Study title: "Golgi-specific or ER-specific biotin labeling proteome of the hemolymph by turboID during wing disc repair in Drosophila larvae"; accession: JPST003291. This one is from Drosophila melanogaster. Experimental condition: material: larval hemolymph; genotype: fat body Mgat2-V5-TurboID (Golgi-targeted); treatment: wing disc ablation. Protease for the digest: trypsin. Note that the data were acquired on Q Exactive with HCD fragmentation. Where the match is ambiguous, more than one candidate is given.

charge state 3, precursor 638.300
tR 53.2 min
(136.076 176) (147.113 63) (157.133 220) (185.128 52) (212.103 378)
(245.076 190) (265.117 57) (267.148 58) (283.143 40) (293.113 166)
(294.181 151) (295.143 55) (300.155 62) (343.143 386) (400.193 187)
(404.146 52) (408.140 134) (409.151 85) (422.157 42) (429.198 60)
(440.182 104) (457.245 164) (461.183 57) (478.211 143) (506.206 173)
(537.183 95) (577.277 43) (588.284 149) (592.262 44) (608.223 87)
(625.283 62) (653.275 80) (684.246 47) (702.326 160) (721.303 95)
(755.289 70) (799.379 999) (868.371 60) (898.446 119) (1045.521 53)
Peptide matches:
* AIDEYEFFVPNMYFK - almost certain, 99%
Modified residues: none | Elemental formula: C93H125N17O25S | Bonds covered: 13 of 14 | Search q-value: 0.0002 | Protein's organism: Drosophila melanogaster | Stretches of unproven order: A1-I2
Interpreted peaks: [(136.076, "Y immonium"), (147.113, "y1"), (157.133, "a2"), (185.128, "b2"), (212.103, "int. PN"), (245.076, "int. DE"), (265.117, "int. EY-CO"), (267.148, "int. FF-CO"), (293.113, "int. EY"), (294.181, "y2"), (295.143, "int. FF"), (300.155, "b3"), (343.143, "int. PNM"), (400.193, "y6²⁺"), (404.146, "int. EYE-H2O"), (408.140, "int. DEY"), (409.151, "int. NMY"), (422.157, "int. EYE"), (429.198, "b4"), (440.182, "int. YEF"), (457.245, "y3"), (506.206, "int. PNMY"), (537.183, "int. DEYE"), (588.284, "y4"), (592.262, "b5"), (653.275, "int. PNMYF"), (702.326, "y5"), (721.303, "b6"), (799.379, "y6"), (868.371, "b7"), (898.446, "y7"), (1045.521, "y8")]